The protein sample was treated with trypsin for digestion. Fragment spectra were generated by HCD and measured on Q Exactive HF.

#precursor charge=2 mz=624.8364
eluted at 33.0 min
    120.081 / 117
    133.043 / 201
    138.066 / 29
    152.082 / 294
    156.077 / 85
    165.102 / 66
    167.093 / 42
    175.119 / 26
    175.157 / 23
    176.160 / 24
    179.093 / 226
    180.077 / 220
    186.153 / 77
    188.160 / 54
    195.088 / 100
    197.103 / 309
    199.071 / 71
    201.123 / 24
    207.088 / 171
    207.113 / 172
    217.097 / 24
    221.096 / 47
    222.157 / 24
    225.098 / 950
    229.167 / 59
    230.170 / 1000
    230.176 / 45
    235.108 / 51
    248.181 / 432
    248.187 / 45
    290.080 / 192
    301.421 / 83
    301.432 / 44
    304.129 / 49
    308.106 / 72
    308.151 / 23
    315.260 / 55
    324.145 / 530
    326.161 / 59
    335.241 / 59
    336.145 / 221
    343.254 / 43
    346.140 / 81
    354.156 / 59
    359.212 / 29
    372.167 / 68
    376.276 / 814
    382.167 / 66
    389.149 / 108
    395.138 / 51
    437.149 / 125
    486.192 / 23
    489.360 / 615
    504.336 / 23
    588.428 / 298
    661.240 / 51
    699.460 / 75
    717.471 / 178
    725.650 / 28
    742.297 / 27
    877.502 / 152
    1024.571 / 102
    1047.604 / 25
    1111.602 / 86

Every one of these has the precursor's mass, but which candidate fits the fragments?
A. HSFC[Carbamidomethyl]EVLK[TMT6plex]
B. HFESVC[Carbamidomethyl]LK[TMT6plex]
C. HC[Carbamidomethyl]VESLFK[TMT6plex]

A fits best.

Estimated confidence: 99%
Fragment matches: 230.170 intact tag | 225.098 b2 | 376.276 y1 | 489.360 y2 | 197.103 a2 | 588.428 y3 | 133.043 immonium C(cam) | 290.080 C[Carbamidomethyl]E internal | 717.471 y4 | 207.113 SF-CO internal | 207.088 b2-H2O | 877.502 y5 | 437.149 FC[Carbamidomethyl]E internal | 120.081 immonium F | 389.149 C[Carbamidomethyl]EV internal | 1024.571 y6 | 1111.602 y7 | 699.460 y4-H2O | 308.106 FC[Carbamidomethyl] internal | 372.167 b3 | 354.156 b3-H2O | 235.108 SF internal | 395.138 SFC[Carbamidomethyl] internal | 661.240 b5 | 742.297 b6-H2O | 217.097 SF-H2O internal